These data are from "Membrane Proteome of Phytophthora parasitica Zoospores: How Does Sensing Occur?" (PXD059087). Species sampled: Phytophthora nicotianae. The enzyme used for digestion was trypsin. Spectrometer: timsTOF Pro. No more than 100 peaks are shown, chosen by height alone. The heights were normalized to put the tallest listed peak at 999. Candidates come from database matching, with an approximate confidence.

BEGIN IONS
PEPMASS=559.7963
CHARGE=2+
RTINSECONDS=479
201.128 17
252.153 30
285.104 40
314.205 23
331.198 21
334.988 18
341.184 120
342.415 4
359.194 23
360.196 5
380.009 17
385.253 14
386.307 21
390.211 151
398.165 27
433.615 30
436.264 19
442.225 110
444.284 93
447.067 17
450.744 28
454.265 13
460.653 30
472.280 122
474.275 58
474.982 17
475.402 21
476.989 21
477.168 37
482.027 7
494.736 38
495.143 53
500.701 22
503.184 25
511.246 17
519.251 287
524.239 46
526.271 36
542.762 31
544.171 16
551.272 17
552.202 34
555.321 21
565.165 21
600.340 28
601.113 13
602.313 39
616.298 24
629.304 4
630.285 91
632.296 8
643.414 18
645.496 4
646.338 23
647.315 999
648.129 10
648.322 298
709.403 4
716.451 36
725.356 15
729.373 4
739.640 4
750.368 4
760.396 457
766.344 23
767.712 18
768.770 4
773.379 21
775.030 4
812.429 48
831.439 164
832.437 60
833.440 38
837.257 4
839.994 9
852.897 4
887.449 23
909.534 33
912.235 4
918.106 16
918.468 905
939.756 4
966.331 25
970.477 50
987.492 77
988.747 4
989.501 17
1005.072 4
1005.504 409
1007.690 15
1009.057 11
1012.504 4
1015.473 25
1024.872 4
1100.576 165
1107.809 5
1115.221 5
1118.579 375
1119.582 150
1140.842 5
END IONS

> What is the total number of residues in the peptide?
11 amino acid residues.

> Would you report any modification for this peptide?
No modifications to list.

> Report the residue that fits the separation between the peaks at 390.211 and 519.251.
The observed gap, 129.040, agrees with the residue mass of glutamate (E), 129.043.

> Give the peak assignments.
y(4) (390.211); y(5) +E (519.251); y(6) +Q (647.315); y(7) +I (760.396); y(8) +A (831.439); y(9) +S (918.468); y(10) +S (1005.504); b(2) +LS (201.128); b(4) +SA (359.194); b(5) +I (472.280); b(6) +Q (600.340); b(7) +E (729.373); b(9) +TG (887.449); y(6)-H2O (629.304); y(6)-NH3 (630.285); y(10)-H2O (987.492); y(10)-NH3(2+) (494.736); b(4)-H2O (341.184); b(5)-H2O (454.265); b(8)-H2O (812.429); a(4) (331.198); a(5) (444.284); precursor (1118.579); b(4) isotope (360.196); y(6) isotope (648.322); y(8) isotope (832.437); y(8) 2nd isotope (833.440); precursor isotope (1119.582)

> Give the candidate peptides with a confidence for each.
LSSAIQETGGR
Match confidence: 99%

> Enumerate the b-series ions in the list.
b2, b4, b5, b6, b7 and b9.

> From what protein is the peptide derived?
Stomatin protein (AM587_10008372, W2MCM2), residues 278 to 288 (other genes whose proteins hold it: 2).

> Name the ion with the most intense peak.
Peak at m/z 647.315, assigned y(6): the last 6 residues (QETGGR), charge 1+.